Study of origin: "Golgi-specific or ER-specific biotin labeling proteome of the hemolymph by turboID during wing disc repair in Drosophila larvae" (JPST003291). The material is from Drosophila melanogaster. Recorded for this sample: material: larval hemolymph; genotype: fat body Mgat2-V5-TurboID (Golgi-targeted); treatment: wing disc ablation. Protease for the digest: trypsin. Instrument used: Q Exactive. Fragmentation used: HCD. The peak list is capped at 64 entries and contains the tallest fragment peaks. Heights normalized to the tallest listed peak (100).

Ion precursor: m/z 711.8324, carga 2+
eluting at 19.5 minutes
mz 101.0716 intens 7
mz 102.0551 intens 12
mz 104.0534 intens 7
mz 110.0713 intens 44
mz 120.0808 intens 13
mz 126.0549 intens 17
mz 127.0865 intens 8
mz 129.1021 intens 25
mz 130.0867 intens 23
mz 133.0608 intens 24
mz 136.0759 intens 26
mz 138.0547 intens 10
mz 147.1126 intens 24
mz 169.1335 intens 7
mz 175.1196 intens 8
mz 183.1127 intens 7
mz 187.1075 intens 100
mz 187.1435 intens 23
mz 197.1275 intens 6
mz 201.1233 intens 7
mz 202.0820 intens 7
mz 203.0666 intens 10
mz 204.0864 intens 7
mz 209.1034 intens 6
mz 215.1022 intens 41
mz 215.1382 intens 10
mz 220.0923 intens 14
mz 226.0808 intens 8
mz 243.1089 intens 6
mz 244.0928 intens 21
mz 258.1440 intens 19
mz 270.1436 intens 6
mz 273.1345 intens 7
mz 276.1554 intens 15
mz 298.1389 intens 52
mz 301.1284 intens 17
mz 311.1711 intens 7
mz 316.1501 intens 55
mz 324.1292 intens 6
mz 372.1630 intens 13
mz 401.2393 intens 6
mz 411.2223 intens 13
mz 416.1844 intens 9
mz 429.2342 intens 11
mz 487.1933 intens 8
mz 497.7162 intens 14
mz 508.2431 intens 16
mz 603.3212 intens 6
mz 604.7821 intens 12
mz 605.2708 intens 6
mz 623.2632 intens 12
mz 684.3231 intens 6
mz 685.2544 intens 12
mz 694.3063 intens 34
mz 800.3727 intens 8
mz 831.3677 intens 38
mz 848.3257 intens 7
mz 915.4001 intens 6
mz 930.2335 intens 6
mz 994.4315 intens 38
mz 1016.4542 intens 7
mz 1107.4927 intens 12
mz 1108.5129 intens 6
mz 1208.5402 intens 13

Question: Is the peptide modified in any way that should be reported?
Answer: No, nothing to report.

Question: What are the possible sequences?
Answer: DVTIYHADTMEK, 0.99

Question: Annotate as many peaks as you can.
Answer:
| m/z | ion |
|---|---|
| 187.1075 | a2 |
| 316.1501 | b3 |
| 298.1389 | b3-H2O |
| 110.0713 | immonium H |
| 215.1022 | b2 |
| 994.4315 | y8 |
| 831.3677 | y7 |
| 694.3063 | y6 |
| 136.0759 | immonium Y |
| 129.1021 | y1-H2O |
| 147.1126 | y1 |
| 187.1435 | int. TI-CO |
| 130.0867 | y1-NH3 |
| 258.1440 | y2-H2O |
| 301.1284 | int. YH |
| 508.2431 | y4 |
| 276.1554 | y2 |
| 497.7162 | y8++ |
| 411.2223 | b4-H2O |
| 372.1630 | int. YHA |
| 623.2632 | y5 |
| 102.0551 | immonium E |
| 604.7821 | y10++ |
| 429.2342 | b4 |
| 215.1382 | int. TI |
| 416.1844 | y7++ |
| 487.1933 | int. YHAD |
| 201.1233 | int. VT |
| 273.1345 | int. YH-CO |
| 104.0534 | immonium M |
| 1016.4542 | b9 |
| 183.1127 | int. VT-H2O |
| 401.2393 | a4 |
| 209.1034 | int. HA |
| 324.1292 | int. HAD |
| 197.1275 | int. TI-H2O |

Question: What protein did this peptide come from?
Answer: Larval serum protein 1 alpha chain (Lsp1alpha, P11995), residues 777 to 788.

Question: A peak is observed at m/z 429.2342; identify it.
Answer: m/z: 429.2342 | Ion: b4 | Description: the first 4 residues (DVTI), charge 1+